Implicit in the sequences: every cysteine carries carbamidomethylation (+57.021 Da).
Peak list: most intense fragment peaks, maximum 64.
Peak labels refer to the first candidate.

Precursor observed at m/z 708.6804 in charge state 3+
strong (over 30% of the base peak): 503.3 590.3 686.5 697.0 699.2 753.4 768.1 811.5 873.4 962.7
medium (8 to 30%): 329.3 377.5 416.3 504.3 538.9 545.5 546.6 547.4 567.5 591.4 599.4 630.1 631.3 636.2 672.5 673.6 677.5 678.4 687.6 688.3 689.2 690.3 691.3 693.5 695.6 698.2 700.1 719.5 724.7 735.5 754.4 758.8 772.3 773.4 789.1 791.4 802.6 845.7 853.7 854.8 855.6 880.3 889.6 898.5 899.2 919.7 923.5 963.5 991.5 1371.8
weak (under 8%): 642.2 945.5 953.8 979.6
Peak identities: y3 (329.3), y4 (416.3), y5 (503.3), y6 (590.3), y7 (753.4), y7^2 (377.5), y9 (923.5), y11^2 (567.5), y13^2 (689.2), y14^2 (724.7), y15^2 (789.1), y16^2 (853.7), y18^2 (962.7), y18^3 (642.2), b9 (991.5), b12^2 (630.1), b13 (1371.8), b13^2 (686.5), b14^2 (768.1), b15^2 (811.5), b17^2 (898.5), y18-H2O^2 (953.8), b15-H2O^2 (802.6), b17-H2O^2 (889.6), b13-H2O^2 or b6 (677.5), y5 isotope (504.3), y6 isotope (591.4), y7 isotope (754.4)
Putative IDs: {"SLSMEEADKPLGIYSSSPGR": "near certain, 99%"}
Modified residues: none
Elemental formula: C90H146N24O33S
Precursor error: -0.5 ppm
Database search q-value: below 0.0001
Neutral mass: 2123.019 Da

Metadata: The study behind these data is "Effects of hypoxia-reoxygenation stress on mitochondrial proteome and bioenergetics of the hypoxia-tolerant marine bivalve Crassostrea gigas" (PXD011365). Sample source (organism): Magallana gigas. Protease for the digest: trypsin. Fragments were measured at unit resolution, so match them within 0.5 m/z.